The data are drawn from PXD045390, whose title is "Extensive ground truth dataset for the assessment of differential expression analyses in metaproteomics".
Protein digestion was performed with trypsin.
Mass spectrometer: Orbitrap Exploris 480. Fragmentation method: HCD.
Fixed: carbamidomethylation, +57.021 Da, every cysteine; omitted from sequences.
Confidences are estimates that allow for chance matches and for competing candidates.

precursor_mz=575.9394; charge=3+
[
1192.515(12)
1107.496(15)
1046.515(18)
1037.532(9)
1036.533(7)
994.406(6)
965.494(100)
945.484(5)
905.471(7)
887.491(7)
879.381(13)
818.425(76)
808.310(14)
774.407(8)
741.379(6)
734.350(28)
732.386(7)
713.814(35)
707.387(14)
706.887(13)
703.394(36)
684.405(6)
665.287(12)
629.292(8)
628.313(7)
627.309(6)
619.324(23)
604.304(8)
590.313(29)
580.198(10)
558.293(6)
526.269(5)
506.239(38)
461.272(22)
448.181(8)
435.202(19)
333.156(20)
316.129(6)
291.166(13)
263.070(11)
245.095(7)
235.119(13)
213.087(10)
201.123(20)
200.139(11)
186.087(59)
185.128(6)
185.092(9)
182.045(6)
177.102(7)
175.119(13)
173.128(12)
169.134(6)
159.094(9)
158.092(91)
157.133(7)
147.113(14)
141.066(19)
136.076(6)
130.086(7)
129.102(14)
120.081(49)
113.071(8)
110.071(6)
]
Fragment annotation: {"158.092": "y1-NH3", "506.239": "y4", "713.814": "y12++", "734.350": "y6", "619.324": "y5", "201.123": "b2", "435.202": "y3", "1107.496": "b10", "879.381": "b8", "175.119": "y1", "665.287": "y11++", "173.128": "a2", "1192.515": "y10", "580.198": "int(PHDDD)", "159.094": "y1-NH3 isotope", "110.071": "imm(H)"}
Top candidate: ISVPHDDDIDLAMER
Match probability: 99%
Error: -4.4 ppm
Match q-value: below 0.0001
Precursor neutral mass: 1724.796 Da
Order not fixed by the main ion series: I1-S2, M13-E14
Likely interfering peptide: NAFDIEGLGSK, 2+, precursor 575.79. Ions: y1 147.113, b2 186.087, y3 291.166, b3 333.156, b4 448.181, y5 461.272, y6 590.313, y7 703.394, y8 818.425, y9 965.494, y10 1036.533